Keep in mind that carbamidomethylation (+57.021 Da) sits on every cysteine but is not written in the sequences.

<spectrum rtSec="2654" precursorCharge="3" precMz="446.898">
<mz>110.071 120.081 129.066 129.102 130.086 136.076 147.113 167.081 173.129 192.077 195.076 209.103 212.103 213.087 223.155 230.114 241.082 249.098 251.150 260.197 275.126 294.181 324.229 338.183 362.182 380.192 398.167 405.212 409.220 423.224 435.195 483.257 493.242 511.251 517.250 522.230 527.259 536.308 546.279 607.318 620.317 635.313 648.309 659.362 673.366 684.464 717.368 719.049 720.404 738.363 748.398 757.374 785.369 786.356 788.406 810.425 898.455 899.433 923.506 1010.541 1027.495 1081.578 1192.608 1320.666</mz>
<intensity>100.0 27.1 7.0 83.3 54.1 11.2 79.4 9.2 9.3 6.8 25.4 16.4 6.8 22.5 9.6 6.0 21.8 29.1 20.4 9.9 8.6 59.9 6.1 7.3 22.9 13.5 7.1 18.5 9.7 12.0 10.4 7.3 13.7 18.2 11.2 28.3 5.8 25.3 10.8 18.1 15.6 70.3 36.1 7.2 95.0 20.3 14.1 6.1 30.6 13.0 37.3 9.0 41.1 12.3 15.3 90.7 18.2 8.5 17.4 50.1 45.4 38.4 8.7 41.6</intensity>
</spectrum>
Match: QEASLHHIEFK
ID confidence: very high
Next best: nothing close
Monoisotopic mass: 1337.6728 Da | Share of listed intensity explained: 67% | Bond coverage: 9 of 10 | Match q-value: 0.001 | Measured neutral mass: 1337.672 Da
Marked peaks: 110.071 (Imm-H); 120.081 (Imm-F); 129.102 (y1-H2O); 130.086 (y1-NH3); 147.113 (y1); 223.155 (internal LH-CO); 230.114 (a2); 241.082 (b2-NH3); 251.150 (internal LH); 275.126 (internal HH); 294.181 (y2); 338.183 (internal SLH); 362.182 (internal HIE-H2O); 380.192 (internal HIE); 398.167 (b4-H2O); 405.212 (y3-H2O); 409.220 (internal ASLH); 423.224 (y3); 511.251 (b5-H2O); 517.250 (internal HHIE); 527.259 (internal HIEF); 536.308 (y4); 648.309 (b6-H2O); 673.366 (y5); 785.369 (b7-H2O); 786.356 (b7-NH3); 810.425 (y6); 898.455 (b8-H2O); 899.433 (b8-NH3); 923.506 (y7); 1010.541 (y8); 1027.495 (b9-H2O); 1081.578 (y9); 1192.608 (y10-H2O)

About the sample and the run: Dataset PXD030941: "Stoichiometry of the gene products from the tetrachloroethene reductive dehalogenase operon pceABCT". Enzyme used for proteolysis: trypsin. Analysis was carried out on Orbitrap Exploris 480.